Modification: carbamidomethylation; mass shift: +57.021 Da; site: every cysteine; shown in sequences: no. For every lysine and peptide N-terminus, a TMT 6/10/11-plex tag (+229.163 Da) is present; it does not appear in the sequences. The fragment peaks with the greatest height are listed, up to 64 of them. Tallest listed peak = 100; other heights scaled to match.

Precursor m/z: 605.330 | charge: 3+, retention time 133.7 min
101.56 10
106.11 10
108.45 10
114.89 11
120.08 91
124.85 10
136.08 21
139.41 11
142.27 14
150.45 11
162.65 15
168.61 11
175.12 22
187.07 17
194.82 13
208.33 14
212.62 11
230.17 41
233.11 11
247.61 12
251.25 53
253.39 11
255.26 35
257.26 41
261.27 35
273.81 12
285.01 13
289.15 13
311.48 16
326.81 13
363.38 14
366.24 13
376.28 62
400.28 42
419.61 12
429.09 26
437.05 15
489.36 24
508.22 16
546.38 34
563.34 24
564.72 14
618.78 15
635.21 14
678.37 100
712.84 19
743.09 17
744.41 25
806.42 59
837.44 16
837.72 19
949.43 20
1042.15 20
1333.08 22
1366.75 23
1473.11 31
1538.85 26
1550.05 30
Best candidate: AVYDQFGEEGLK [0.99]
PTMs: only the fixed ones
Molecular formula: C77[13C]8H130N16[15N]2O25
Calculated mass: 1812.9664 Da
Explained intensity: 36%
Bond coverage: 7 of 11
Neutral mass: 1812.968 Da
Stretches of unproven order: A1-V2, F6-E9
Fragment ions: 120.08 [F immonium], 136.08 [Y immonium], 230.17 [whole tag], 376.28 [y1], 400.28 [b2], 489.36 [y2], 546.38 [y3], 563.34 [b3], 678.37 [b4], 806.42 [b5]

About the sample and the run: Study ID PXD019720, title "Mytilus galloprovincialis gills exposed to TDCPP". The sample is from Mytilus galloprovincialis. Conditions of this sample: run type: fraction series; material: gills; mixed conditions: control, solvent control (acetone) and TDCPP 10 µg/L at 7 and 28 days; extract: high pH reversed-phase peptide fraction; fraction: fraction 3. Digest: trypsin. The mass spectrometer was LTQ Orbitrap Elite.